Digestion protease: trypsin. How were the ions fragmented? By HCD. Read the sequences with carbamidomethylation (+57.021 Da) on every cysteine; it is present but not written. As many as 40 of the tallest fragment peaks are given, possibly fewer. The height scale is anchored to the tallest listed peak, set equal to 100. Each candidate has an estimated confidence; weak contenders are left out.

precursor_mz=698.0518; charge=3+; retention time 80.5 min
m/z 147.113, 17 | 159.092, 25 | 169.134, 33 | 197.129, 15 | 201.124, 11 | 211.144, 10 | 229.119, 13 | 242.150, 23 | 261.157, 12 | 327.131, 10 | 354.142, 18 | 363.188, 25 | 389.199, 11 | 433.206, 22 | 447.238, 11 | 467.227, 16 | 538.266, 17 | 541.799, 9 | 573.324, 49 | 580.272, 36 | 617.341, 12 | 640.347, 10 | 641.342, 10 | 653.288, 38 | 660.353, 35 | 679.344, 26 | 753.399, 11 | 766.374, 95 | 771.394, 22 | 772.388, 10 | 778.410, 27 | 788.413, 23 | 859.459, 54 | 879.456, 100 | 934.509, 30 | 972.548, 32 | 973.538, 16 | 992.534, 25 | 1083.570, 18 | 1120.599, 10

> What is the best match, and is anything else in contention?
  SEHIADLLIQLAQSPLSEK (very high, 99%)

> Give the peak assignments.
879.456	b_8
766.374	b_7
859.459	y_8
573.324	y_5
653.288	b_6
660.353	y_6
972.548	y_9
992.534	b_9
363.188	y_3
788.413	y_7
242.150	internal IQ
771.394	y_7-NH3
354.142	b_3
1083.570	y_10-NH3
538.266	b_5
147.113	y_1
467.227	b_4
229.119	internal DL
617.341	b_11++
201.124	internal LS
1120.599	b_10
211.144	internal PL
541.799	y_10-H2O++

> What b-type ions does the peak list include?
b3, b4, b5, b6, b7, b8, b9, b10 and b11.